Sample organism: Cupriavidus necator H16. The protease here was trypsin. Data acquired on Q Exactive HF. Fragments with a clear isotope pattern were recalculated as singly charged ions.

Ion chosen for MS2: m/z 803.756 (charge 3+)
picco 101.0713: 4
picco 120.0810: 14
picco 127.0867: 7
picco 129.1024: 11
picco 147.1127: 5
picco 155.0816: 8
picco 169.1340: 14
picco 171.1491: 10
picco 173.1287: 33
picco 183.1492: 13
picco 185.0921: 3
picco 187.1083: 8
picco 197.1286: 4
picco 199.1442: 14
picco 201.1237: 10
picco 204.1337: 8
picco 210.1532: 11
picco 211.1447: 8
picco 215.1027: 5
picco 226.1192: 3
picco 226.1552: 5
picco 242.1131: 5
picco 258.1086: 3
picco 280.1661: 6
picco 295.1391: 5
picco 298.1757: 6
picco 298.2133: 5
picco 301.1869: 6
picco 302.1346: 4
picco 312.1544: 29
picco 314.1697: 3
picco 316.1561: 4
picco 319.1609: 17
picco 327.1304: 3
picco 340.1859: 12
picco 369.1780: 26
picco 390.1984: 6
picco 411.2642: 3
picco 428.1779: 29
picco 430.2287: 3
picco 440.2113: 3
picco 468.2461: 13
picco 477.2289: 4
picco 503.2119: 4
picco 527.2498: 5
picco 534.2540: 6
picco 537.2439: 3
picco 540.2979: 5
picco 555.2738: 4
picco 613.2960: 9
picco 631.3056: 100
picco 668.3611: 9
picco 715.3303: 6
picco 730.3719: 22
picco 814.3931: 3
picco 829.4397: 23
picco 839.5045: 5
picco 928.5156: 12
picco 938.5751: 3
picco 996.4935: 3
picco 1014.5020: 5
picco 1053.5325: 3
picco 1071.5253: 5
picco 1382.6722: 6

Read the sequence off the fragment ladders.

Taking the precursor at m/z 803.756 with its charge of 3+, we get a neutral mass of 2408.246 Da.

y ions in order from the C-terminus, measured from water plus a proton (19.018):
y1 147.1127: +128.0949 = K
y2 204.1337: +57.0210 = G
y3 319.1609: +115.0272 = possibly D
y4 390.1984: +71.0375 = A
y5 477.2289: +87.0305 = S
y6 534.2540: +57.0251 = G
y7 631.3056: +97.0516 = P
y8 730.3719: +99.0663 = V
y9 829.4397: +99.0678 = V
y10 928.5156: +99.0759 = V
Taking the last y ion from MH+ leaves 1480.74 = a gap, not read here

In the b series, reading runs from the N-terminus and begins at a proton (1.007):
b2 201.1237: +200.1164 = a gap that may be L/I + S, or T + V (this step gives no order)
b3 298.1757: +97.0520 = P
b4 411.2642: +113.0885 = L/I
b5 540.2979: +129.0337 = E
b6 668.3611: +128.0632 = Q
b ion 1014.5020: +346.1409 = a gap, not read here
b ion 1071.5253: +57.0233 = G
b ion 1382.6722: +311.1469 = a gap, not read here

Across the two ladders, b 1382.6722 to the complement of y 928.5156: 99.07 = V

Combined: {200.1164}PLEQ{346.1409}G{311.1469}VVVVPGSA{115.0272}GK. These steps give only the mass of each gap. L = Leu or Ile.

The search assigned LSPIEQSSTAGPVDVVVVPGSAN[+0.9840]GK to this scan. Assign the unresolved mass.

LS accounts for the 200.1164 gap (calc. 200.116).
SSTA accounts for the 346.1409 gap (calc. 346.149).
PVD accounts for the 311.1469 gap (calc. 311.148).
N[+0.9840] accounts for the 115.0272 gap (calc. 115.027).
Its calculated mass is 2408.243 Da, and the precursor gives 2408.246.

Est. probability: 0.98
Peak annotations: 147.1127: y1, 204.1337: y2, 319.1609: y3, 390.1984: y4, 477.2289: y5, 534.2540: y6, 631.3056: y7, 316.1561: y7++, 730.3719: y8, 829.4397: y9, 928.5156: y10, 201.1237: b2, 298.1757: b3, 411.2642: b4, 540.2979: b5, 668.3611: b6, 1014.5020: b10, 1071.5253: b11, 1382.6722: b14, 129.1024: y1-H2O, 187.1083: y2-NH3, 302.1346: y3-NH3, 613.2960: y7-H2O, 280.1661: b3-H2O, 996.4935: b10-H2O, 1053.5325: b11-H2O, 173.1287: a2, 127.0867: internal GP-CO, 155.0816: internal GP, 169.1340: internal PV-CO, 171.1491: internal VV-CO, 183.1492: internal PI-CO, 185.0921: internal SP, 197.1286: internal PV, 199.1442: internal VV, 211.1447: internal PI, 215.1027: internal VD, 226.1192: internal AGP, 242.1131: internal PGS, 258.1086: internal EQ, 298.2133: internal VVV, 312.1544: internal PVD, 314.1697: internal VDV, 340.1859: internal PIE, 369.1780: internal GPVD, 428.1779: internal PGSAN[+0.9840], 468.2461: internal PIEQ, 555.2738: internal PIEQS, 101.0713: Q immonium